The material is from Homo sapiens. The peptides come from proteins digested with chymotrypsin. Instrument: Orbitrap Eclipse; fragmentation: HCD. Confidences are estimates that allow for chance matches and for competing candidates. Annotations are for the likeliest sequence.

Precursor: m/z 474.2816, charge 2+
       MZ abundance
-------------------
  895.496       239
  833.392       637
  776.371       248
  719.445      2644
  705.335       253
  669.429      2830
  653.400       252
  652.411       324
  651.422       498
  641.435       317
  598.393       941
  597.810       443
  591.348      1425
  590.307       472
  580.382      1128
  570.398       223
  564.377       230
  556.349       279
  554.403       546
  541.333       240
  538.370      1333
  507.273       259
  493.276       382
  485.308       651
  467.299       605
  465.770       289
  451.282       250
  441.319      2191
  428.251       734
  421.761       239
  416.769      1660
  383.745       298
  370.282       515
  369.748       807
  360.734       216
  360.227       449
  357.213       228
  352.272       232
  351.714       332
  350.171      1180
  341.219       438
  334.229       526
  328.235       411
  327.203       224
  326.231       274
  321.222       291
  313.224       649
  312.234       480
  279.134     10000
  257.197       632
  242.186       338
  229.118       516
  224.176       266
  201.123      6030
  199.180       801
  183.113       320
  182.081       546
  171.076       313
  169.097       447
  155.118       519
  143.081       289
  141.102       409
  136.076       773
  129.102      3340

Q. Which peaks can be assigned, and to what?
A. 136.076: imm Y, 141.102: int AP-CO, 169.097: int AP, 182.081: y1, 201.123: a2, 229.118: b2, 242.186: int LK, 257.197: int KK, 279.134: y2, 313.224: int KIA, 350.171: y3, 351.714: y6-NH3(2+), 357.213: b3, 360.227: y6(2+), 370.282: int LKK, 383.745: b7(2+), 416.769: y7(2+), 441.319: int KKIA, 465.770: p-NH3(2+), 467.299: b4-H2O, 485.308: b4, 570.398: a5, 580.382: b5-H2O, 591.348: y5, 598.393: b5, 641.435: a6, 651.422: b6-H2O, 669.429: b6, 719.445: y6

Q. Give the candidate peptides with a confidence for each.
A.
1) DLKKIAPY	firm, 99%